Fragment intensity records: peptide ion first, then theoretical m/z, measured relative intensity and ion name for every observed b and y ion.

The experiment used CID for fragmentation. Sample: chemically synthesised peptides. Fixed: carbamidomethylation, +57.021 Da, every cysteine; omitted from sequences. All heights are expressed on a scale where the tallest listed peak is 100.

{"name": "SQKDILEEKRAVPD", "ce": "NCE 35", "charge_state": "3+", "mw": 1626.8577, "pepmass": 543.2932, "moz": [216.098, 231.098, 279.156, 330.166, 343.203, 344.193, 401.203, 407.719, 459.220, 472.246, 528.788, 557.304, 572.304, 585.330, 614.338, 642.843, 649.857, 685.399, 699.391, 706.891, 770.920, 814.442, 943.484, 1056.568], "abundance": [10, 51, 2, 2, 9, 5, 6, 25, 11, 12, 5, 5, 6, 35, 7, 22, 9, 32, 100, 62, 1, 12, 7, 2], "ann": ["b2", "y2", "y5^2+", "y3", "y6^2+", "b3", "y4", "b7^2+", "b4", "y8^2+", "y9^2+", "y5", "b5", "y10^2+", "b10^2+", "y11^2+", "b11^2+", "y6", "b12^2+", "y12^2+", "y13^2+", "y7", "y8", "y9"]}

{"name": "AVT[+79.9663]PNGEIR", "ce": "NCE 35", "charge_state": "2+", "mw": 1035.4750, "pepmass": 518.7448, "moz": [171.113, 175.119, 288.203, 294.659, 343.185, 352.127, 417.246, 433.692, 449.180, 474.267, 483.226, 563.223, 588.310, 620.244, 685.363, 749.287, 862.371, 866.377], "abundance": [9, 6, 19, 3, 3, 58, 3, 30, 2, 10, 8, 2, 4, 1, 100, 3, 3, 28], "ann": ["b2", "y1", "y2", "y5^2+", "y6^2+", "b3", "y3", "y7^2+", "b4", "y4", "y8^2+", "b5", "y5", "b6", "y6", "b7", "b8", "y7"]}

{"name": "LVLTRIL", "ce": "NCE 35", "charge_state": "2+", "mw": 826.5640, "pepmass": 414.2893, "moz": [132.102, 213.160, 245.186, 308.213, 326.244, 348.742, 357.747, 401.287, 427.292, 502.335, 583.393, 615.419, 696.477, 714.487], "abundance": [1, 40, 2, 4, 6, 4, 1, 3, 1, 13, 2, 100, 6, 2], "ann": ["y1", "b2", "y2", "y5^2+", "b3", "b6^2+", "y6^2+", "y3", "b4", "y4", "b5", "y5", "b6", "y6"]}

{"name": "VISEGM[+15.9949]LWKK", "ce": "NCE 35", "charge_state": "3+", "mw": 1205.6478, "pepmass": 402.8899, "moz": [213.160, 389.718, 497.755, 554.297], "abundance": [7, 2, 100, 13], "ann": ["b2", "y6^2+", "y8^2+", "y9^2+"]}

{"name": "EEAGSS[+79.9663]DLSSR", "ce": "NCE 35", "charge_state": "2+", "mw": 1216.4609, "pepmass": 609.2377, "moz": [175.119, 259.092, 262.151, 330.130, 349.183, 372.650, 387.151, 416.166, 444.677, 462.267, 474.183, 480.195, 544.716, 577.294, 641.181, 744.292, 756.208, 831.324, 869.292, 888.346, 956.324, 959.383, 1043.356, 1088.426], "abundance": [3, 7, 19, 5, 63, 2, 5, 2, 15, 18, 2, 100, 4, 59, 3, 24, 2, 13, 4, 27, 1, 25, 2, 2], "ann": ["y1", "b2", "y2", "b3", "y3", "y6^2+", "b4", "y7^2+", "y8^2+", "y4", "b5", "y9^2+", "y10^2+", "y5", "b6", "y6", "b7", "y7", "b8", "y8", "b9", "y9", "b10", "y10"]}

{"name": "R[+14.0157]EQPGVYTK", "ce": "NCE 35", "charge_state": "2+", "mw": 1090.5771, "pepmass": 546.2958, "moz": [248.160, 291.653, 300.167, 341.188, 411.224, 422.719, 428.225, 461.237, 473.243, 510.292, 525.278, 567.314, 582.299, 664.366, 681.368, 792.425, 844.431, 921.468, 945.479], "abundance": [29, 3, 5, 6, 44, 5, 29, 2, 19, 7, 7, 2, 14, 25, 100, 2, 91, 3, 45], "ann": ["y2", "b5^2+", "b2", "b6^2+", "y3", "b7^2+", "b3", "y8^2+", "b8^2+", "y4", "b4", "y5", "b5", "y6", "b6", "y7", "b7", "y8", "b8"]}

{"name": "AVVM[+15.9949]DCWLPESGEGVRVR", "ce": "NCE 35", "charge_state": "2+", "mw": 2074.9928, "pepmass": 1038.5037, "moz": [586.378, 772.886, 859.474, 1085.570], "abundance": [5, 100, 9, 5], "ann": ["y5", "y13^2+", "y8", "y10"]}

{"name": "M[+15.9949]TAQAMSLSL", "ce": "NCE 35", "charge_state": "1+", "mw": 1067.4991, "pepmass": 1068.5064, "moz": [320.127, 448.186, 519.223, 550.291, 650.264, 737.296, 749.386, 820.423, 850.380, 921.471, 937.412], "abundance": [2, 6, 4, 1, 11, 16, 7, 1, 100, 2, 90], "ann": ["b3", "b4", "b5", "y5", "b6", "b7", "y7", "y8", "b8", "y9", "b9"]}

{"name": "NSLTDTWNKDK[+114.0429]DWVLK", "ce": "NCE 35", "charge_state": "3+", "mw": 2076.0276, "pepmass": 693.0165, "moz": [202.082, 260.197, 315.166, 416.214, 451.758, 509.272, 545.345, 573.319, 588.270, 630.341, 632.289, 660.372, 723.380, 766.852, 773.904, 818.368, 831.418, 859.892, 881.942, 902.509, 909.426, 938.484, 965.968, 982.000, 1017.536], "abundance": [1, 2, 7, 2, 2, 1, 6, 3, 2, 3, 1, 4, 7, 3, 13, 1, 16, 2, 100, 2, 3, 30, 4, 4, 1], "ann": ["b2", "y2", "b3", "b4", "y6^2+", "y7^2+", "y4", "y8^2+", "b10^2+", "y9^2+", "b6", "y5", "y10^2+", "b12^2+", "y11^2+", "b7", "y12^2+", "b13^2+", "y13^2+", "y6", "b14^2+", "y14^2+", "b15^2+", "y15^2+", "y7"]}

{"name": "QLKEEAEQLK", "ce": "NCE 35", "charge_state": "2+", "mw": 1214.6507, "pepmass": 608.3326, "moz": [242.150, 260.197, 294.671, 314.669, 370.245, 388.255, 414.709, 423.714, 478.738, 487.761, 499.287, 517.298, 535.280, 544.303, 588.335, 628.330, 699.367, 717.378, 828.410, 846.420, 956.468, 1069.552, 1087.599], "abundance": [8, 12, 1, 3, 27, 17, 7, 3, 4, 1, 19, 19, 100, 16, 42, 11, 22, 52, 34, 70, 26, 56, 100], "ann": ["b2", "y2", "y5^2+", "b5^2+", "b3", "y3", "b7^2+", "y7^2+", "b8^2+", "y8^2+", "b4", "y4", "b9^2+", "y9^2+", "y5", "b5", "b6", "y6", "b7", "y7", "b8", "b9", "y9"]}

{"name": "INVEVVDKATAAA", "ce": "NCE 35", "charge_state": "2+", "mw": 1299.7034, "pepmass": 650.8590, "moz": [228.134, 232.129, 327.203, 333.177, 404.214, 423.240, 456.245, 484.774, 487.761, 532.309, 535.298, 537.295, 555.314, 570.817, 594.317, 606.335, 654.382, 746.404, 769.409, 845.473, 897.504, 968.541, 974.515, 1069.589, 1073.584, 1140.626], "abundance": [6, 3, 6, 4, 2, 2, 11, 3, 4, 7, 15, 4, 41, 70, 2, 100, 7, 30, 12, 15, 7, 19, 13, 26, 11, 27], "ann": ["b2", "y3", "b3", "y4", "y5", "y9^2+", "b4", "b9^2+", "y10^2+", "y6", "b10^2+", "y11^2+", "b5", "b11^2+", "y12^2+", "b12^2+", "b6", "y8", "b7", "y9", "b8", "b9", "y10", "b10", "y11", "b11"]}

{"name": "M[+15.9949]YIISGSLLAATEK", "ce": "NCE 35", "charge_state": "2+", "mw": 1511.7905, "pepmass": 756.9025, "moz": [276.155, 311.106, 377.203, 424.190, 448.240, 519.277, 537.274, 624.306, 632.361, 681.328, 745.445, 768.360, 832.477, 881.444, 889.499, 976.531, 994.528, 1065.565, 1089.615, 1136.602, 1202.699, 1237.650], "abundance": [1, 20, 8, 77, 11, 17, 20, 9, 12, 2, 5, 2, 9, 5, 45, 95, 10, 9, 100, 8, 25, 2], "ann": ["y2", "b2", "y3", "b3", "y4", "y5", "b4", "b5", "y6", "b6", "y7", "b7", "y8", "b8", "y9", "y10", "b9", "b10", "y11", "b11", "y12", "b12"]}

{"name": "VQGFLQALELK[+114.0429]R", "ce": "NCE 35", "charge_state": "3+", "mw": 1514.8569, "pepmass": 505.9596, "moz": [175.119, 228.134, 265.674, 330.195, 386.737, 417.257, 422.256, 432.224, 486.285, 530.341, 542.827, 545.308, 616.362, 644.872, 659.383, 671.380, 673.367, 708.902, 744.404, 772.468, 843.505, 857.488, 986.531], "abundance": [4, 14, 2, 1, 16, 24, 7, 5, 4, 31, 7, 4, 5, 100, 43, 1, 10, 8, 29, 8, 6, 3, 5], "ann": ["y1", "b2", "y3^2+", "y4^2+", "y5^2+", "y2", "y6^2+", "b4", "y7^2+", "y3", "y8^2+", "b5", "y9^2+", "y10^2+", "y4", "b11^2+", "b6", "y11^2+", "b7", "y5", "y6", "b8", "b9"]}